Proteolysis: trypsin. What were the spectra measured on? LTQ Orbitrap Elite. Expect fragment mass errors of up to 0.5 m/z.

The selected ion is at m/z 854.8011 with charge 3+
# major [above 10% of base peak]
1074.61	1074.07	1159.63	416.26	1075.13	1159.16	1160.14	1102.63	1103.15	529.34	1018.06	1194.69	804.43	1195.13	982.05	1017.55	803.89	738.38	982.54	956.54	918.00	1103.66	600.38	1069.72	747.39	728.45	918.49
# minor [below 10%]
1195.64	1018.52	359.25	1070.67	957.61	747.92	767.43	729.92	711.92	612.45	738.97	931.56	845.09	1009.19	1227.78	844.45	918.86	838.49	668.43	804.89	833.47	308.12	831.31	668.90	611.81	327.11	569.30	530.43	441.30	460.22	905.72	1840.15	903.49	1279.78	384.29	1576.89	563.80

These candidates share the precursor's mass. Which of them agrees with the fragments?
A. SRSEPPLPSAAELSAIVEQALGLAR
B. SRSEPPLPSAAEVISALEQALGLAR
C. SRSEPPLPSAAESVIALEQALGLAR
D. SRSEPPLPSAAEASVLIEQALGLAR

A
Matched b and y ion counts: 24 for A, 17 for B, 17 for C and 17 for D.

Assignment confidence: confident, 99%
Ion assignments:
359.25 y3
416.26 y4
460.22 b4
529.34 y5
530.43 y5+i
600.38 y6
611.81 b12^2
668.43 b13^2
711.92 b14^2
728.45 y7
738.38 b15-H2O^2
747.39 b15^2
767.43 b7
803.89 b16^2
844.45 b17-H2O^2
918.00 b18^2
956.54 y9
957.61 y9+i
982.05 b19^2
1017.55 b20^2
1069.72 y10
1070.67 y10+i
1074.07 b21^2
1102.63 b22^2
1159.16 b23^2
1194.69 b24^2
1227.78 y12